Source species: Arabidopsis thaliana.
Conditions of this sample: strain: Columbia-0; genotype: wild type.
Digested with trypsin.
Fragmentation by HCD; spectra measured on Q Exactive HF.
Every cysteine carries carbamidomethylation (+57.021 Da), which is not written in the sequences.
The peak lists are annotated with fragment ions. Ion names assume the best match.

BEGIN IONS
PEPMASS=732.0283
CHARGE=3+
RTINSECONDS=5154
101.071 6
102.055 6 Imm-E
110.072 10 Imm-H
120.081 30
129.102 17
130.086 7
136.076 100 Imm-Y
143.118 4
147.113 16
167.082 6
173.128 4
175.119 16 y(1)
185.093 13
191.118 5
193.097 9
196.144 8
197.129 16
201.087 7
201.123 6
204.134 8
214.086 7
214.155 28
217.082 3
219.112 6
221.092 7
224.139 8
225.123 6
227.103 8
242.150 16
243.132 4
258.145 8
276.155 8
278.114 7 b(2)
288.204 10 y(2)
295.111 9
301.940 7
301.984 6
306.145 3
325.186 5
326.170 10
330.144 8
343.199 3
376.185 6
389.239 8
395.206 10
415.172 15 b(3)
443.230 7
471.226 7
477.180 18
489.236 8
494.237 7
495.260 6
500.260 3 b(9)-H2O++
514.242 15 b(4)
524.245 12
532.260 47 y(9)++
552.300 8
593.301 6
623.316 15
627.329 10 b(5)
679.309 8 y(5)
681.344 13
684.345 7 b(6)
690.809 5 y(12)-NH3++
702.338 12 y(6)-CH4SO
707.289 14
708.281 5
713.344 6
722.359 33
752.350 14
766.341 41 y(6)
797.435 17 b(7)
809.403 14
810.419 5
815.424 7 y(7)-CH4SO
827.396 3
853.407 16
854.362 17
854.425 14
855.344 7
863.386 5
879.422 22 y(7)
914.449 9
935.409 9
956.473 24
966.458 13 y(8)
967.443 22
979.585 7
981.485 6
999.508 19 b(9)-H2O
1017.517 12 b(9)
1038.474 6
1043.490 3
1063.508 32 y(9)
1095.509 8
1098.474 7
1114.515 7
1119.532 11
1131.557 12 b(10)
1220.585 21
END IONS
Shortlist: {"SW(kyn)HVLGLGYNPSISM(ox)DEIR": "good"}
Theoretical neutral mass: 2193.0525 Da
Explained intensity: 38%
Bond coverage: 14 of 18
Observed mass: 2193.063 Da